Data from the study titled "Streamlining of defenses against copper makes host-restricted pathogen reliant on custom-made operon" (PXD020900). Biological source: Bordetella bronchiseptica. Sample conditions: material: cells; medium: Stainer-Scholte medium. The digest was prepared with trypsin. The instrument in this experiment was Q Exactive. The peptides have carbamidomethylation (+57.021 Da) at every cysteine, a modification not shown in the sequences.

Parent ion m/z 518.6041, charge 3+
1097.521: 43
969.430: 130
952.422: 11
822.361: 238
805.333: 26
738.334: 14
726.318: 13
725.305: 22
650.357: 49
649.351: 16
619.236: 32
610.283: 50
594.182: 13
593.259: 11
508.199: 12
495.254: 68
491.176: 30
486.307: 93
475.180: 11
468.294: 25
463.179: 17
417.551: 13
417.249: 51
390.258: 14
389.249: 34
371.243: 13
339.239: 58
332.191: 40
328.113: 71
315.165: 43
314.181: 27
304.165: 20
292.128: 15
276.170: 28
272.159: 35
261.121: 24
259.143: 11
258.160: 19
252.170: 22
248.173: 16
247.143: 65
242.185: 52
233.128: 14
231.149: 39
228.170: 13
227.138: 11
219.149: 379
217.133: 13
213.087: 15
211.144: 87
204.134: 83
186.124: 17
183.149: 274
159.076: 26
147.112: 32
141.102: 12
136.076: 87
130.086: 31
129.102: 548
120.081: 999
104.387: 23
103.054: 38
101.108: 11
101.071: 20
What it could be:
* VFPLKFPDDYQGK (prob. 0.99)
PTMs: none
Elemental formula: C75H108N16O20
Precursor mass error: -1.4 ppm
Intensity explained: 86%
Backbone bonds with an ion: 10 of 12
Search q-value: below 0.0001
From protein: Trigger factor (tig, Q7WK84)
Precursor neutral mass: 1552.790 Da
Fragment matches: 120.081: immonium F | 129.102: y1-H2O+ | 219.149: a2+ | 183.149: int(PL-CO) | 822.361: y7+ | 969.430: y8+ | 486.307: int(FPLK) | 211.144: int(PL) | 136.076: immonium Y | 204.134: y2+ | 328.113: int(PDD) | 495.254: y4+ | 247.143: b2+ | 339.239: int(PLK) | 242.185: int(LK) | 610.283: y5+ | 315.165: y3-NH3+ | 1097.521: y9+ | 332.191: y3+ | 147.112: y1+ | 619.236: int(PDDYQ) | 130.086: y1-NH3+ | 491.176: int(PDDY) | 276.170: int(KF) | 314.181: y3-H2O+ | 805.333: y7-NH3+ | 725.305: y6+ | 101.071: immonium Q | 186.124: y2-H2O+ | 248.173: int(KF-CO) | 292.128: int(YQ) | 213.087: int(PD) | 593.259: y5-NH3+ | 101.108: immonium K | 475.180: int(FPDD)